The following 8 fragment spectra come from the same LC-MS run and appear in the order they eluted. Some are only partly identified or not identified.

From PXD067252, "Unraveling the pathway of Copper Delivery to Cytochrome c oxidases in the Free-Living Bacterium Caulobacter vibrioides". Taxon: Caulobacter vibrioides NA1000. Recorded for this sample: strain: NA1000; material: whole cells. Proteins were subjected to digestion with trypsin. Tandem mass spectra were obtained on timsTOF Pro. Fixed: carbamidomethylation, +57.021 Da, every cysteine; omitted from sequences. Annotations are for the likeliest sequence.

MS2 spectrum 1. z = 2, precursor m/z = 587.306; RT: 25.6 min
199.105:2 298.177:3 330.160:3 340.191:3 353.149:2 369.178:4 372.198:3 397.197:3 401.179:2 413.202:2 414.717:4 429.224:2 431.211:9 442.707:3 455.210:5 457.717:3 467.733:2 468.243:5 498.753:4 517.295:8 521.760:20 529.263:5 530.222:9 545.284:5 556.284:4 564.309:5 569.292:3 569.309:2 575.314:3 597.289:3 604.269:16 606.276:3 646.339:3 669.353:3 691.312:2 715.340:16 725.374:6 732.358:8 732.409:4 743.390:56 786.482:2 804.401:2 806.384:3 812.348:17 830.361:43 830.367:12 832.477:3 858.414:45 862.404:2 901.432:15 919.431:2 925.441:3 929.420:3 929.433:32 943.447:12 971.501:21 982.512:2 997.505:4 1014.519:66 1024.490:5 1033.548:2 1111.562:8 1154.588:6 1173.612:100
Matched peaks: 743.390 (y6), 858.414 (y7), 971.501 (y8), 431.211 (b4), 517.295 (y4), 725.374 (y6-H2O), 468.243 (int(PELQ)), 455.210 (int(LDPE)), 372.198 (y6 2+), 298.177 (b3-H2O), 646.339 (y5), 597.289 (int(PELQE)), 413.202 (b4-H2O)
Likeliest peptide: TTLDPELQEK (99%)
Modifications: none
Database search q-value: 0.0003
Stretches of unproven order: L7-K10

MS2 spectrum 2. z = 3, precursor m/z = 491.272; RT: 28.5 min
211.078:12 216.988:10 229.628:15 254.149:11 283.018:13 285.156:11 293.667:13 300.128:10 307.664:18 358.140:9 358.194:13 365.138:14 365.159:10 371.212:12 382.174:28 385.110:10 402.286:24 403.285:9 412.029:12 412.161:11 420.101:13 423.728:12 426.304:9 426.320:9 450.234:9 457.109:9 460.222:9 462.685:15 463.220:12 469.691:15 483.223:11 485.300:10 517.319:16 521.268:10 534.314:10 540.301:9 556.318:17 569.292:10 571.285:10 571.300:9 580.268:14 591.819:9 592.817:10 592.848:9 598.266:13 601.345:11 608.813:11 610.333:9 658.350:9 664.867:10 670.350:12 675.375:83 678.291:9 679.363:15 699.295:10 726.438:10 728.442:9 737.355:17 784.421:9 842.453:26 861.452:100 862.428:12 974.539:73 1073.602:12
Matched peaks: 861.452 (y7), 675.375 (y6), 974.539 (y8), 382.174 (b4-NH3), 402.286 (y3), 517.319 (y4), 293.667 (y5-H2O 2+), 1073.602 (y9), 285.156 (int(GQV)), 601.345 (y10 2+), 592.817 (y10-NH3 2+), 300.128 (int(NGQ)), 658.350 (y6-NH3)
Likeliest peptide: VNGQVIWASDVKR (99%)
Modifications: none
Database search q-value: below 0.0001
Stretches of unproven order: V1-G3, A8-S9, V11-R13

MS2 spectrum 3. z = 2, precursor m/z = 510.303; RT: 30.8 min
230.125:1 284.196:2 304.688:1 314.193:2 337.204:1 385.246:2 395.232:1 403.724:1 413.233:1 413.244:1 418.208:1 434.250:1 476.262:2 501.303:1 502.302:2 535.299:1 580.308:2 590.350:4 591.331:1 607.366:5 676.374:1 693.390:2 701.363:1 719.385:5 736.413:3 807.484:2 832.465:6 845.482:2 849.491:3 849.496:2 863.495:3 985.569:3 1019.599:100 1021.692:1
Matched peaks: 1019.599 (precursor), 832.465 (y6-NH3), 607.366 (y4), 719.385 (y5-NH3), 590.350 (y4-NH3), 736.413 (y5), 849.496 (y6), 314.193 (y2-NH3), 284.196 (b3), 845.482 (b7), 385.246 (a4), 501.303 (precursor-H2O 2+), 413.244 (b4), 395.232 (b4-H2O)
Likeliest peptide: GLLEIYRR (99%)
Modifications: none
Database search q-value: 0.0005
Stretches of unproven order: G1-L2, I5-R7

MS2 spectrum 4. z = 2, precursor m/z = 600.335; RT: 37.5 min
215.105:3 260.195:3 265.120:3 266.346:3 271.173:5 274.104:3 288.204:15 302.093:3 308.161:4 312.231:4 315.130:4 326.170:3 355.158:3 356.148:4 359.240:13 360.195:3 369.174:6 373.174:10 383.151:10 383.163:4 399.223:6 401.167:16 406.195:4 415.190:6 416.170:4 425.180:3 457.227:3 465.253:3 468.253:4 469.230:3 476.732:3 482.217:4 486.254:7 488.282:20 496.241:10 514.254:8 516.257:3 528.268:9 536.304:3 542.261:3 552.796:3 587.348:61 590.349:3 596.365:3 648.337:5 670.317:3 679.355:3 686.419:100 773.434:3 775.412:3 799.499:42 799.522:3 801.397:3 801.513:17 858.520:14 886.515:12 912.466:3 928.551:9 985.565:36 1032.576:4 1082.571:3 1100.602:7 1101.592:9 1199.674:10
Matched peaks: 686.419 (y6), 587.348 (y5), 799.499 (y7), 985.565 (y9), 488.282 (y4), 401.167 (b4), 288.204 (y2), 359.240 (y3), 373.174 (a4), 496.241 (b5-H2O), 383.151 (b4-H2O), 928.551 (y8), 514.254 (b5), 486.254 (a5), 1100.602 (y10), 399.223 (int(GEIV)), 271.173 (y2-NH3), 312.231 (int(IVV)), 215.105 (b2), 912.466 (b9), 1082.571 (y10-H2O)
Likeliest peptide: VDGEIVVEALR (99%)
Modifications: none
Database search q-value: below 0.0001
Stretches of unproven order: L10-R11

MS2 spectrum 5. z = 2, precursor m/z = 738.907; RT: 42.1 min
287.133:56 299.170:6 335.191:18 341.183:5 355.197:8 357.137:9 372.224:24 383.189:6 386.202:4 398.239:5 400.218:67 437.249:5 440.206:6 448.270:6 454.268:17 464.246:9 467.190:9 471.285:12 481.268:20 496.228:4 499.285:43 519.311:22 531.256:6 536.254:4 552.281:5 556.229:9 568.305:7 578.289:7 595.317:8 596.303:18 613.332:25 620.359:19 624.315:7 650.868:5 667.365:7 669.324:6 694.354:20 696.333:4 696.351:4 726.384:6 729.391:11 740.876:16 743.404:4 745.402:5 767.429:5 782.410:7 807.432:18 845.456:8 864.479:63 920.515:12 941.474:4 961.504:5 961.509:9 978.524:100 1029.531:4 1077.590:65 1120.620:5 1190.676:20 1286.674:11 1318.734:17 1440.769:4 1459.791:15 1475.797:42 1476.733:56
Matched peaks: 978.524 (y9), 400.218 (b4), 1077.590 (y10), 864.479 (y8), 287.133 (b3), 499.285 (b5), 613.332 (b6), 372.224 (a4), 519.311 (y5), 1190.676 (y11), 620.359 (y6), 335.191 (y3), 596.303 (b6-NH3), 1318.734 (y12), 595.317 (b6-H2O), 299.170 (int(GQL)), 448.270 (y4), 383.189 (b4-NH3), 767.429 (y7), 961.504 (y9-NH3), 650.868 (y12-H2O 2+), 398.239 (int(GQLV)), 1029.531 (b10), 941.474 (b9-NH3)
Likeliest peptide: TGQLVNPFTALTSK (99%)
Modifications: none
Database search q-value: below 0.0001
Stretches of unproven order: T1-G2, T12-K14
Another precursor seems to contribute: SPGDGAALLAAFETR/2 at m/z 738.38, with 357.137 (b4), 694.354 (y6), 807.432 (y7), 920.515 (y8)

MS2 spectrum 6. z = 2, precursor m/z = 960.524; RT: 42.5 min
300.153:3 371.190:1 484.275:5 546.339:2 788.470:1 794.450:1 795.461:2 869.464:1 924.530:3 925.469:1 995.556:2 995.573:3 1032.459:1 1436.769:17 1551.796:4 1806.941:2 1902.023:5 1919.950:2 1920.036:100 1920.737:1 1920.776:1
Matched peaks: 1920.036 (precursor), 1436.769 (y13), 484.275 (b5), 1551.796 (y14), 924.530 (y8), 300.153 (int(LAD)), 995.556 (y9), 1806.941 (y17), 925.469 (b9), 371.190 (int(ALAD)), 794.450 (b8)
Likeliest peptide: IALADPNVMAHLEGLTVR (90%)
Modifications: none
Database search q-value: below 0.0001
Stretches of unproven order: A2-A4, P6-V8, H11-R18

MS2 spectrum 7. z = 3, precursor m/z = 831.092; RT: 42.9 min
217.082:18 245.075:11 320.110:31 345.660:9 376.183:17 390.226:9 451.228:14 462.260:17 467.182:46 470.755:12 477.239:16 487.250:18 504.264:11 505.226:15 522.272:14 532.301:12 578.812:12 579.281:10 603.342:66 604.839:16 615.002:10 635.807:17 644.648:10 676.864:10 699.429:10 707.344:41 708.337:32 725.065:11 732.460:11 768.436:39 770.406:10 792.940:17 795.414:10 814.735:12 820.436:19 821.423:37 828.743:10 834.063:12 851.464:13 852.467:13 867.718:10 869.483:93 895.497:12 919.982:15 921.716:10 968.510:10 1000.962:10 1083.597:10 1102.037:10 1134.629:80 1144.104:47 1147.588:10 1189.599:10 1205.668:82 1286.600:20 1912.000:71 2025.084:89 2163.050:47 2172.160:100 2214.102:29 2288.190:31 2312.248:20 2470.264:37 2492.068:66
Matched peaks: 2172.160 (b22), 869.483 (b8), 2025.084 (b21), 1205.668 (b12), 1134.629 (b11), 1912.000 (b20), 603.342 (b12 2+), 1144.104 (b23 2+), 467.182 (y4), 768.436 (b7), 320.110 (y3), 1286.600 (y13), 217.082 (int(DE-CO)), 792.940 (b16 2+), 505.226 (int(LFDE)), 451.228 (int(PPGQA)), 852.467 (b8-H2O M+1), 851.464 (b8-H2O), 532.301 (b10 2+), 245.075 (int(DE))
Likeliest peptide: AYLHLGLTPPAAPPGQAQGALFDEG (90%)
Modifications: none
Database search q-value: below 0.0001
Stretches of unproven order: A1-L7, P13-Q16, A17-A20, E24-G25

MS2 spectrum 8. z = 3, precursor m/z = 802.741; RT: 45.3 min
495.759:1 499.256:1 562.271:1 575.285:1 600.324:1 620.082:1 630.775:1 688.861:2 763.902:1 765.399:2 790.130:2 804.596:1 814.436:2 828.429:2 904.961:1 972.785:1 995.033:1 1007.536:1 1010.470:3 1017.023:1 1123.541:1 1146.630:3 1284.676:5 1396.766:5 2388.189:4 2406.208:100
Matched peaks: 1396.766 (b12), 1010.470 (y8), 1146.630 (b10), 828.429 (b7-NH3), 562.271 (y9 2+), 1123.541 (y9)
Likeliest peptide: IVRDDVFTSIHIEEFEVMAR (60%); or none of these (40%)